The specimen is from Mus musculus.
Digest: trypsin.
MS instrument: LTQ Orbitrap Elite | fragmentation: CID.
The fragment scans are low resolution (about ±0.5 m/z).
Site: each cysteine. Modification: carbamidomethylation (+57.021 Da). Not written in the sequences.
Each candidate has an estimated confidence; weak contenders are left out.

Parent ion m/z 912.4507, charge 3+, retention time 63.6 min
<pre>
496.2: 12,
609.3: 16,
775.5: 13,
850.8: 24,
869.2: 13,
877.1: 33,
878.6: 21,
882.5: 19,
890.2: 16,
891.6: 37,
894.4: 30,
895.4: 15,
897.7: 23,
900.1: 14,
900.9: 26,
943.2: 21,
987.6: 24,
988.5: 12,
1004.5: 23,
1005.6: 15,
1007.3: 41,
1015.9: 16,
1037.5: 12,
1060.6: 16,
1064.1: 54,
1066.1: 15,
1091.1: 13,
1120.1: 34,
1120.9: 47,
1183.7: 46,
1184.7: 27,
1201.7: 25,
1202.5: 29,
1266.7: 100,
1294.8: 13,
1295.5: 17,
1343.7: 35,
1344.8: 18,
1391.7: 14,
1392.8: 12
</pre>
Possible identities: {"VREVFGSGTACQ[+0.9840]VCPVHQILYEGK": 0.75, "VREVFGSGTACQVCPVHQILYEGK isolated at M+1": 0.05}
A deamidated peptide is hard to tell from a heavier isotope of the unmodified one.
Annotated peaks under the best match: 496.2 [y4], 609.3 [y5], 987.6 [y8], 1183.7 [y10], 1343.7 [y11], 775.5 [b7], 1004.5 [b10], 1007.3 [b18++], 1064.1 [b19++], 1120.9 [b20++], 1202.5 [b21++], 1266.7 [b22++], 1295.5 [b23++], 988.5 [y8 isotope], 1005.6 [b10 isotope], 1184.7 [y10 isotope], 1344.8 [y11 isotope]